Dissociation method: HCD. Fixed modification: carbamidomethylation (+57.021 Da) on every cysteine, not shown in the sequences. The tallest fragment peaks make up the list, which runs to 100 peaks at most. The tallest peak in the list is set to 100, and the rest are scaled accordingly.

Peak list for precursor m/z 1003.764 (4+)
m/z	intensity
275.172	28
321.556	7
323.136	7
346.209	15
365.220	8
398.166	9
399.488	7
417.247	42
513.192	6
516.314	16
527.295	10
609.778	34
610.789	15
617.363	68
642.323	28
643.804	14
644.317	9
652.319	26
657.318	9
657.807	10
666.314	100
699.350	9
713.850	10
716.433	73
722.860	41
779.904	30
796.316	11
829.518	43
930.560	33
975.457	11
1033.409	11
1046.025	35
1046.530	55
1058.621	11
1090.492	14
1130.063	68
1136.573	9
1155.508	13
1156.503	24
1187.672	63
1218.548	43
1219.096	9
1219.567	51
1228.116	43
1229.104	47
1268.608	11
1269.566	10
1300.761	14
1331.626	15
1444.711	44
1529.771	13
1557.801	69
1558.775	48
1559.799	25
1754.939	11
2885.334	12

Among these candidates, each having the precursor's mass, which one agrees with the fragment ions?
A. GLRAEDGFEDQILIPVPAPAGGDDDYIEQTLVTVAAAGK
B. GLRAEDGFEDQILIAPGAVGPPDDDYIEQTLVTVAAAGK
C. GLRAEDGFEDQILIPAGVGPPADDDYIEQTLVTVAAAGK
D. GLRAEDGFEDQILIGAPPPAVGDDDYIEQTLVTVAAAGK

A

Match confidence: very strong, 99%
Peak assignments: 275.172 y(3), 346.209 y(4), 365.220 internal PVPA, 398.166 internal PAGGD, 417.247 y(5), 513.192 internal PAGGDD, 516.314 y(6), 527.295 b(5), 609.778 b(11)++, 617.363 y(7), 642.323 b(6), 657.318 b(12)-H2O++, 657.807 b(12)-NH3++, 666.314 b(12)++, 699.350 b(7), 713.850 b(13)-H2O++, 716.433 y(8), 722.860 b(13)++, 829.518 y(9), 930.560 y(10), 975.457 b(9), 1046.025 y(21)++, 1046.530 y(21)++ isotope, 1058.621 y(11), 1090.492 b(10), 1130.063 y(23)++, 1187.672 y(12), 1218.548 b(11), 1228.116 y(25)++, 1300.761 y(13), 1331.626 b(12), 1444.711 b(13), 1557.801 b(14)